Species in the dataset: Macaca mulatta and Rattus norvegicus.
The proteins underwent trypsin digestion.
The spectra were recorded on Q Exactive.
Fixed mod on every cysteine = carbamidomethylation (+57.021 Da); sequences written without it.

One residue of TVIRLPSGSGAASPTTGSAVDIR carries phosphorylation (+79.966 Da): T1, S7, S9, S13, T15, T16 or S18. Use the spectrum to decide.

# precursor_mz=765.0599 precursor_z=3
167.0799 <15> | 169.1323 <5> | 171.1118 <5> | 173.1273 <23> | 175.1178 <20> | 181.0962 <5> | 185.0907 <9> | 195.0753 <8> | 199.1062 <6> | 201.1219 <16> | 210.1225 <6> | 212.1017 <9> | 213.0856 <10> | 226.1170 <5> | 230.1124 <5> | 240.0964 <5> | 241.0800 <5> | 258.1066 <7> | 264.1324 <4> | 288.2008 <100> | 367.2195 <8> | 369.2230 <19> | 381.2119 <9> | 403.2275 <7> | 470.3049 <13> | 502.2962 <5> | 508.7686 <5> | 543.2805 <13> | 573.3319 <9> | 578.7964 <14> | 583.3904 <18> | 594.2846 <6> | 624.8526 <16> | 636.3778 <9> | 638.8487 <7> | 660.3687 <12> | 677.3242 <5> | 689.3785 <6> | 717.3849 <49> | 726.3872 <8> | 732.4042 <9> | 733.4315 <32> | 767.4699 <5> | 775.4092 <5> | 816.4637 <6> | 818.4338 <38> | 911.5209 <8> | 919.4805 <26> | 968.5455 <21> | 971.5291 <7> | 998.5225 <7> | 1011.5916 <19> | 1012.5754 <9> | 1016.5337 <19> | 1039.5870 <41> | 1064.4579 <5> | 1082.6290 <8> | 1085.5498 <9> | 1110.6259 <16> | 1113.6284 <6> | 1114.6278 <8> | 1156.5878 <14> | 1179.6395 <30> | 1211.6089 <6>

The answer is S13, corresponding to TVIRLPSGSGAAS[+79.9663]PTTGSAVDIR. y10 2+ at 508.7686, y9 at 919.4805 and y10 at 1016.5337 can be matched with the modification on S13, but not with it on T15. Localization to S13 is in line with y8 at 818.4338, y9 at 919.4805 and y10 at 1016.5337; localization to T16 is not. S13 accounts for b10 at 968.5455, b11 at 1039.5870 and b12 at 1110.6259, which S9 cannot do.

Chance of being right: 0.99
Peak labels: 167.0799 internal PS-H2O, 171.1118 internal AV, 173.1273 a2, 175.1178 y1, 181.0962 internal PT-H2O, 185.0907 internal PS, 199.1062 internal PT, 201.1219 b2, 288.2008 y2, 403.2275 y3, 470.3049 b4, 502.2962 y4, 508.7686 y10 2+, 543.2805 y11-H3PO4 2+, 573.3319 y5, 578.7964 y12-H3PO4 2+, 583.3904 b5, 638.8487 b14-H3PO4 2+, 660.3687 y6, 689.3785 b15-H3PO4 2+, 717.3849 y7, 767.4699 b7, 818.4338 y8, 911.5209 b9, 919.4805 y9, 968.5455 b10, 998.5225 y10-H2O, 1011.5916 a11, 1016.5337 y10, 1039.5870 b11, 1082.6290 a12, 1085.5498 y11-H3PO4, 1110.6259 b12, 1156.5878 y12-H3PO4, 1179.6395 b13-H3PO4